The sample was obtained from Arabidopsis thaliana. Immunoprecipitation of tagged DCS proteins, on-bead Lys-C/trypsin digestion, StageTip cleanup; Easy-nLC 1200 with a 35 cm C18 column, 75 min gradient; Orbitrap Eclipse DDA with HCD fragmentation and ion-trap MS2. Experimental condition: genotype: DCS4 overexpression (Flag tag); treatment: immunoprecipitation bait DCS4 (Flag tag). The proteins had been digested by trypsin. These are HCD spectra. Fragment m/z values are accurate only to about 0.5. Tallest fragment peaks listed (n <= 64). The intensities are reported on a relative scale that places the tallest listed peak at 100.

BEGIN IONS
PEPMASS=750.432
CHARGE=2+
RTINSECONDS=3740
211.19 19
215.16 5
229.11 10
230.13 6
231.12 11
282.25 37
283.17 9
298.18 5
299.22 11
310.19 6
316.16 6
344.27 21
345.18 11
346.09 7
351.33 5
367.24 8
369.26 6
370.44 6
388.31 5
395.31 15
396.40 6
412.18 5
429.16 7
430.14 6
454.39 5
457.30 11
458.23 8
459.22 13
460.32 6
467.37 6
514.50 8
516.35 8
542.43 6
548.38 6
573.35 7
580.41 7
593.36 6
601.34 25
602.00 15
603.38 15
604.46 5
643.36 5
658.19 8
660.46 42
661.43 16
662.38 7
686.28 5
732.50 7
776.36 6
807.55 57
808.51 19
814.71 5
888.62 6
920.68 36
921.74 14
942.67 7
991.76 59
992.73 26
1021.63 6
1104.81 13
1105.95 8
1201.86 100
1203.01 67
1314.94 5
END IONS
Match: GQIPIALFGSGAQIK, 0.99
Formula: C69H114N18O19 | Share of listed intensity explained: 68% | Observed mass: 1498.849 Da | Stretches of unproven order: G1-Q2, Q13-K15
Ion assignments: {"y3": 388.31, "y4": 459.22, "y5": 516.35, "y6": 603.38, "y7": 660.46, "y8": 807.55, "y9": 920.68, "y10": 991.76, "y11": 1104.81, "y12": 1201.86, "y12^2+": 601.34, "y13": 1314.94, "y13^2+": 658.19, "b3": 299.22, "b6": 580.41, "y3-18": 370.44, "y7-17": 643.36, "y8-18^2+": 395.31, "b3-17": 282.25, "y6 isotope": 604.46, "y7 isotope": 661.43, "y8 isotope": 808.51, "y9 isotope": 921.74, "y10 isotope": 992.73, "y11 isotope": 1105.95, "y12 isotope": 1203.01}